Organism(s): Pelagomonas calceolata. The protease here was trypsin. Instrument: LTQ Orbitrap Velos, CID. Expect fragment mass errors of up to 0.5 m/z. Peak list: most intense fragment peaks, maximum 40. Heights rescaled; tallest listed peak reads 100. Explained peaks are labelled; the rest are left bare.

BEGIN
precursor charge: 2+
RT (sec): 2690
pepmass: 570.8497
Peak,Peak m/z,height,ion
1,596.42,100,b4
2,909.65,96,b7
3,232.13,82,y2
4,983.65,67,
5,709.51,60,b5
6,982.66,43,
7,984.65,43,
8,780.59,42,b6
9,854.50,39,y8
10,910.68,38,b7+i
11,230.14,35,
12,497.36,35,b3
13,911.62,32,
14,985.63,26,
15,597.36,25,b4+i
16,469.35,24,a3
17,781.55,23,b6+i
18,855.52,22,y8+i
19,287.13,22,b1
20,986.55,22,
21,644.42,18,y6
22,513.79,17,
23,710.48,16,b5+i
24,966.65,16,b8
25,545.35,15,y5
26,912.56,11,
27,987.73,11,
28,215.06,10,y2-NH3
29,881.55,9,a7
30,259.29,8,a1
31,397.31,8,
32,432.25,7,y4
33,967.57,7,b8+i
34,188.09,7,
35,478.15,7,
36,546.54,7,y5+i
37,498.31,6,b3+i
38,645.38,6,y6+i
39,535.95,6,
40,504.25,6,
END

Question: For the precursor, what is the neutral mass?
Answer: The expression (m/z − 1.00728) × 2 evaluates to 1139.685 Da.

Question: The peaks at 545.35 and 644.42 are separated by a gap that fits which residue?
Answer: Subtraction gives 99.07, which matches the residue mass of valine (V) (99.07).

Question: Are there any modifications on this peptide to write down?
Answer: Yes, a TMT 6/10/11-plex tag on the N-terminus.

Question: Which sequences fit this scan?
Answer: (+229.16)-GPIVLAEGR
P(correct): 99%

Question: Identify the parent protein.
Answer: Adenosylhomocysteinase (PCAL00307_LOCUS10889, A0A7S3ZVV0), residues 380 to 388.

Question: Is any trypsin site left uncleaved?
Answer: None were missed.

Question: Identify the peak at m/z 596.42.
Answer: m/z: 596.42 | Ion: b4 | Description: the first 4 residues (GPIV), charge 1+